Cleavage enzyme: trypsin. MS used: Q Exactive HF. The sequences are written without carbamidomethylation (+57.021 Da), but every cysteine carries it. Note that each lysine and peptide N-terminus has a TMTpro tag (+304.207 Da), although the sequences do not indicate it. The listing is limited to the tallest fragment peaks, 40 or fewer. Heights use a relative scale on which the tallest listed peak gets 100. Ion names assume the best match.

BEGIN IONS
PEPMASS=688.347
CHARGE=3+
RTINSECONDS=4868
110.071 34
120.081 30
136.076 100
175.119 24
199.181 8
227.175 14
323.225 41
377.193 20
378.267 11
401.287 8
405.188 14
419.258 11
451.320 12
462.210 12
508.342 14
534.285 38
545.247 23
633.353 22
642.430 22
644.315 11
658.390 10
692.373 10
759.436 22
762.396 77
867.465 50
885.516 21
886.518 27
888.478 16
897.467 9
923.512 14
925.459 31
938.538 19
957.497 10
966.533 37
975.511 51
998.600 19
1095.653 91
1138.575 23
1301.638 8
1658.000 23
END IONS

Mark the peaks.
136.076: imm Y
175.119: y1
199.181: int LL-28
227.175: int LL
401.287: y3
419.258: b1
534.285: b2
633.353: b3
658.390: y5
759.436: y6
762.396: b4
888.478: y7
897.467: a5
925.459: b5
957.497: y8-18
975.511: y8
1138.575: y9
1301.638: y10

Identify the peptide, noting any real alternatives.
NDVEYYSETQELLR, 99%

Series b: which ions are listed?
b1, b2, b3, b4 and b5.

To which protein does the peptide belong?
Ubiquitin carboxyl-terminal hydrolase CYLD (Cyld, Q66H62), residues 625 to 638.

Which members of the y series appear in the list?
y1, y3, y5, y6, y7, y8, y9 and y10.

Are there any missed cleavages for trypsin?
No missed cleavages.